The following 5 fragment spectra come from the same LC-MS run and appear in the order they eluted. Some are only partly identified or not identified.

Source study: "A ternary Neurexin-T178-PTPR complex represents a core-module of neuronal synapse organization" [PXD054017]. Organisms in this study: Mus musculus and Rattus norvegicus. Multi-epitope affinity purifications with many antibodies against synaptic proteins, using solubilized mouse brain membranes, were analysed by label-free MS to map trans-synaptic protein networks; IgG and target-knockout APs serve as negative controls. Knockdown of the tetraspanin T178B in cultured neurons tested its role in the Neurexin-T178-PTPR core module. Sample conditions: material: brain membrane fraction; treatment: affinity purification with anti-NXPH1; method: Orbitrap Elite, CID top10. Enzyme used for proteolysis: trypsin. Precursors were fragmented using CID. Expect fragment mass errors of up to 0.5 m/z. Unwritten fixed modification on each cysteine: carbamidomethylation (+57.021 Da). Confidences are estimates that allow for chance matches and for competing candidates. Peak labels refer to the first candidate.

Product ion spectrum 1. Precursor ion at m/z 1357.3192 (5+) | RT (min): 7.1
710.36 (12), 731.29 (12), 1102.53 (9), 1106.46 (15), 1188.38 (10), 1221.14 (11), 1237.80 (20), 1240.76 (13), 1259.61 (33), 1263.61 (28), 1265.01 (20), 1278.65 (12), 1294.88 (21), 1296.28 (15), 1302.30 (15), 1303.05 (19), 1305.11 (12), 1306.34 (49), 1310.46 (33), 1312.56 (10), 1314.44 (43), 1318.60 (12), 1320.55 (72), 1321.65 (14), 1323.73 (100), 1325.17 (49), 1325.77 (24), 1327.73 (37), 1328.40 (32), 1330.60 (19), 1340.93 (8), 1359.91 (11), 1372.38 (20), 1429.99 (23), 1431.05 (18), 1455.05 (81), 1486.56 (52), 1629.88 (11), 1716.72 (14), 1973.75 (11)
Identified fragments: none made
Call: no reliable match
Neutral mass: 6781.560 Da

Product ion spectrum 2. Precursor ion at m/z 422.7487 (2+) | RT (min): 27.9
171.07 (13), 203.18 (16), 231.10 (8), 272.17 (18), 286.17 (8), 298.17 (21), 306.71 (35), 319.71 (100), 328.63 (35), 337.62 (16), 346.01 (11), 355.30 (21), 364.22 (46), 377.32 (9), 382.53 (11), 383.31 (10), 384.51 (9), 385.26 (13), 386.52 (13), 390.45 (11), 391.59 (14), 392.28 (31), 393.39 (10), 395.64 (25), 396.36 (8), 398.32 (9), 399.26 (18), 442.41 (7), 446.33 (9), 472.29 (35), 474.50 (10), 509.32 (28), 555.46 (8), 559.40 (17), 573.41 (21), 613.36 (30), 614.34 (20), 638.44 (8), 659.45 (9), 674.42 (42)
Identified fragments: none made
Call: no confident match
Neutral mass: 843.483 Da

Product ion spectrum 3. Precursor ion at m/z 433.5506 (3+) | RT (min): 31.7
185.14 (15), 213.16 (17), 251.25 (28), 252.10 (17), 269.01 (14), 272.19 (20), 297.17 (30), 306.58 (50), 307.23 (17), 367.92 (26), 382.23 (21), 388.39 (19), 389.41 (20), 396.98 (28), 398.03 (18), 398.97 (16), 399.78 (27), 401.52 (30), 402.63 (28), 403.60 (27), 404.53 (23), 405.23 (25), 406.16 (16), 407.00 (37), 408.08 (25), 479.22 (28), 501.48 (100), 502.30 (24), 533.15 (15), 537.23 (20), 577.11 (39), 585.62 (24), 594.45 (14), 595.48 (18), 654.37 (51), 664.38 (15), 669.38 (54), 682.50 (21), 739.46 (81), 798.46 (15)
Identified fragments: none made
Call: unidentified
Neutral mass: 1297.630 Da

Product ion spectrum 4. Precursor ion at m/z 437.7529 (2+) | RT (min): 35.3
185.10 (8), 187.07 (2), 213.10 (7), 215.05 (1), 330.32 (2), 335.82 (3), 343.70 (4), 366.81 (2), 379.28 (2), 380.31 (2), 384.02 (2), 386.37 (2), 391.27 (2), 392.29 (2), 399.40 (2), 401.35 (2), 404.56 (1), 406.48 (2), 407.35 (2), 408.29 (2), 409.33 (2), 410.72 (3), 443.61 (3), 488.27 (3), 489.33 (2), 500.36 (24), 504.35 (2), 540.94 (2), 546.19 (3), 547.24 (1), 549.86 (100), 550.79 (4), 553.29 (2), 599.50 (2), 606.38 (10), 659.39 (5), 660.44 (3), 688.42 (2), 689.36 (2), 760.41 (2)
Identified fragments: none made
Call: no confident match
Neutral mass: 873.491 Da

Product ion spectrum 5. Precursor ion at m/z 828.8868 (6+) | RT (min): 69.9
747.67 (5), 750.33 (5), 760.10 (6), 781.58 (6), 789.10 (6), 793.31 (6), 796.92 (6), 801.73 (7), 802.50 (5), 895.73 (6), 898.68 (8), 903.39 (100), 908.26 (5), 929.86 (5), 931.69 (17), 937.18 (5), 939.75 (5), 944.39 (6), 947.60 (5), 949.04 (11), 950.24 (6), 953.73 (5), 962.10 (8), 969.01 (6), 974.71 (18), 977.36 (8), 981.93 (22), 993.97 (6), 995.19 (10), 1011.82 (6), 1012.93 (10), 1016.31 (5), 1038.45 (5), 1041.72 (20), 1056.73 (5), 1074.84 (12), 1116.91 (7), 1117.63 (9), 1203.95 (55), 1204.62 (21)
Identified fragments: none made
Call: unassigned
Neutral mass: 4967.277 Da